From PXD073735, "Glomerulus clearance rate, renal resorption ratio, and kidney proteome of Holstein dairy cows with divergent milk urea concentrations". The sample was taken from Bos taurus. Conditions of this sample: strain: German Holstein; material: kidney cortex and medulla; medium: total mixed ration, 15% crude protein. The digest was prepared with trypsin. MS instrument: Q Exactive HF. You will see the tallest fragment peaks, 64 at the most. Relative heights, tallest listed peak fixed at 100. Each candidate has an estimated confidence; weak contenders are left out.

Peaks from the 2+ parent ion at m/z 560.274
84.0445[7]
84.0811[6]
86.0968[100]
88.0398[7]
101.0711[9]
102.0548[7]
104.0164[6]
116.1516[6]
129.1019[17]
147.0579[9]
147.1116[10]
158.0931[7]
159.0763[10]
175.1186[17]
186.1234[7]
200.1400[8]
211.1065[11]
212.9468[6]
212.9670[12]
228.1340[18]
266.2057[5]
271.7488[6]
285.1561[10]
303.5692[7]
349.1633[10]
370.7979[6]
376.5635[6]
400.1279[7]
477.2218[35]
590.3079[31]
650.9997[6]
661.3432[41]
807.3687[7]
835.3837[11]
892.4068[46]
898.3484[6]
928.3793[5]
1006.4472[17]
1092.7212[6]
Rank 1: INGC[+71.0371]AIQC[+71.0371]R (99%)
Modified residues: propionamide on C4 and propionamide on C8
Elemental formula: C44H78N16O14S2
Theoretical neutral mass: 1118.5325 Da
Share of listed intensity explained: 69%
Backbone bonds with an ion: 8 of 8
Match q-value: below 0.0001
Protein: Pyruvate carboxylase, mitochondrial (PC, Q29RK2)
Assigned peaks: 175.12 -> y1; 349.16 -> y2; 477.22 -> y3; 590.31 -> y4; 661.34 -> y5; 835.38 -> y6; 892.41 -> y7; 1006.45 -> y8; 228.13 -> b2; 285.16 -> b3; 158.09 -> y1-NH3; 211.11 -> b2-NH3; 200.14 -> a2; 84.04 -> immonium Q-NH3; 86.10 -> immonium L/I; 101.07 -> immonium Q